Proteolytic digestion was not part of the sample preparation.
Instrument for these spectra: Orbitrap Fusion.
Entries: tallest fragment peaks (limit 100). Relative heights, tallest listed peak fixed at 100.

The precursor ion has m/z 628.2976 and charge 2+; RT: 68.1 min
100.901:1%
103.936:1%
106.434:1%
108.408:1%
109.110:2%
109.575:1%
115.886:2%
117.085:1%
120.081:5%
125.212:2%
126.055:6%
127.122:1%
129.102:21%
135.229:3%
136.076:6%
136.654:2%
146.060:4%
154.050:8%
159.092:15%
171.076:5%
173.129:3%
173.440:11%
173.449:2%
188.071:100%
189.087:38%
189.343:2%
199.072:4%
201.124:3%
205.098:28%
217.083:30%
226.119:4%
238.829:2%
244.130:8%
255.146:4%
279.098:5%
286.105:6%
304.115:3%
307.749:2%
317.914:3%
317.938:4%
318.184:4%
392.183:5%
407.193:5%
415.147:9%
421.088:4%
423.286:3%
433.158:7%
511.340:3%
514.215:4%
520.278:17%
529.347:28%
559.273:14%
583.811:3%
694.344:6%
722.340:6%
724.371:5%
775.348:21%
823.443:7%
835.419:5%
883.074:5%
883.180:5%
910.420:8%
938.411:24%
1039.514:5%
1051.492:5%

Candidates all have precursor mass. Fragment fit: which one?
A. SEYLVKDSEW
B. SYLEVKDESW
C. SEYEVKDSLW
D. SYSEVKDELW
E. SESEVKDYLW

Answer: E
How many b and y ions does each candidate match? 5 for A, 3 for B, 6 for C, 5 for D and 11 for E.

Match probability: 0.99
Marked peaks: y1 +W 205.098; y2 +L 318.184; y5 +KDY 724.371; y6 +V 823.443; y8 +SE 1039.514; b2 +SE 217.083; b3 +S 304.115; b4 +E 433.158; b7 +VKD 775.348; b8 +Y 938.411; b9 +L 1051.492; b2-H2O 199.072; b3-H2O 286.105; b4-H2O 415.147; b5-H2O 514.215; a2 189.087; a8 910.420; internal-DYL 392.183; internal-KDY 407.193; internal-KDYL 520.278; Imm-Y 136.076; Imm-W 159.092